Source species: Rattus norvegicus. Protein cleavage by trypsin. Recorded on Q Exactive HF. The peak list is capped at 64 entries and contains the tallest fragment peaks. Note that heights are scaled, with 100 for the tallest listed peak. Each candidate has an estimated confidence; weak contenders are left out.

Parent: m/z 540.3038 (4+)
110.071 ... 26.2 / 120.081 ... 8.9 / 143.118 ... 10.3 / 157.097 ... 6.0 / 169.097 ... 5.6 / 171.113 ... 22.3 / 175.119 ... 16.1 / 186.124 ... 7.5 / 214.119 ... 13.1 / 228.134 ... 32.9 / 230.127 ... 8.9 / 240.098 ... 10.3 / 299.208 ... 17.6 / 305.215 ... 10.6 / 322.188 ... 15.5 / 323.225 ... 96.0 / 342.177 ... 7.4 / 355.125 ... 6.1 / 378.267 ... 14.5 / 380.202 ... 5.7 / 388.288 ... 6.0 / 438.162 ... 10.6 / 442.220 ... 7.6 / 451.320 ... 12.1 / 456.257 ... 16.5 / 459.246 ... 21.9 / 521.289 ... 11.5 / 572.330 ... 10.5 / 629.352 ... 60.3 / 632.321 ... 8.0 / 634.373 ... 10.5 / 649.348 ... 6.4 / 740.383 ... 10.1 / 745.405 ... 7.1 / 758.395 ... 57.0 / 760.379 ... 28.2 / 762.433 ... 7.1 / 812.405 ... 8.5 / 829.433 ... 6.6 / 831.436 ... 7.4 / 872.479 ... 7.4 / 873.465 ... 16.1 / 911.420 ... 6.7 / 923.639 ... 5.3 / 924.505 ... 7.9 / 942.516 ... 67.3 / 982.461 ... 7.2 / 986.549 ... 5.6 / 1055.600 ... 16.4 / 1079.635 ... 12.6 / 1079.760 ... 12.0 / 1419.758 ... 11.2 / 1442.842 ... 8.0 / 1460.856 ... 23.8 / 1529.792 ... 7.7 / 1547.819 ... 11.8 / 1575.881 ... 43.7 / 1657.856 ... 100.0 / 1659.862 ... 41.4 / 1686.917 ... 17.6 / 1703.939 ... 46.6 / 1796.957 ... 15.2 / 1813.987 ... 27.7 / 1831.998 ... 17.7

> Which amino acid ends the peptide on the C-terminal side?
Arginine (R).

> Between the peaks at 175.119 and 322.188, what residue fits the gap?
A residue mass of 147.068, that of phenylalanine (F), matches the observed gap of 147.069.

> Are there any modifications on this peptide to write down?
Yes, this peptide has a TMTpro tag on the N-terminus.

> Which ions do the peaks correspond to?
175.119 y1, 322.188 y2, 459.246 y3, 230.127 y3++, 572.330 y4, 629.352 y5, 758.395 y6, 829.433 y7, 942.516 y8, 1055.600 y9, 442.220 y3-NH3, 740.383 y6-H2O, 812.405 y7-NH3, 924.505 y8-H2O, 214.119 GGV internal, 342.177 GGVQ internal, 110.071 immonium H, 120.081 immonium F, 305.215 cleaved tag

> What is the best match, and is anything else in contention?
(+304.21)-IGGVQQDTILAEGLHFR, probability 99%